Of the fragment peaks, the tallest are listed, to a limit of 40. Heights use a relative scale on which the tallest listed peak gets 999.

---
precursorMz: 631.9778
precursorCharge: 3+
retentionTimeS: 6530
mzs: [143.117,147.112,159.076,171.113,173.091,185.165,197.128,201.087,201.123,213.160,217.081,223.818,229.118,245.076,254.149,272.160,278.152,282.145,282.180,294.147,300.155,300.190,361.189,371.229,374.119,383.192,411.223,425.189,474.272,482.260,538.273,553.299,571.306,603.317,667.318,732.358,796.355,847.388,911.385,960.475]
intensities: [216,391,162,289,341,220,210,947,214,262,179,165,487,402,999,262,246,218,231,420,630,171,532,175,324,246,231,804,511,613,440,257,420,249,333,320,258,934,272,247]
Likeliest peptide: ASLVEAVAELDEELMM(+15.99)K
Confidence: tentative
Competing matches: ASLVEAVAELDEELM(+15.99)MK (tentative)
From protein: Elongation factor G (fusA, A0A0B6ALB8)
Position in protein: 212-228
Species: Priestia megaterium
Observed mass: 1892.912 Da
Fragment matches (first sequence): 147.11 y1; 159.08 b2; 254.15 b3-H2O; 272.16 b3; 282.15 internal VEA-H2O; 282.18 internal SLV-H2O; 294.15 y2; 300.16 internal VEA; 300.19 internal SLV; 361.19 y3-CH4SO; 371.23 b4; 374.12 internal DEE; 425.19 y3; 474.27 y4-CH4SO; 482.26 b5-H2O; 538.27 y4; 553.30 b6-H2O; 571.31 b6; 603.32 y5-CH4SO; 667.32 y5; 732.36 y6-CH4SO; 796.36 y6; 847.39 y7-CH4SO; 911.39 y7; 960.48 y8-CH4SO

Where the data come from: Origin (species): Priestia megaterium NBRC 15308 = ATCC 14581. Conditions of this sample: strain: NBRC 15308 (ATCC 14581). Proteolytic enzyme: trypsin. Measured on Q Exactive.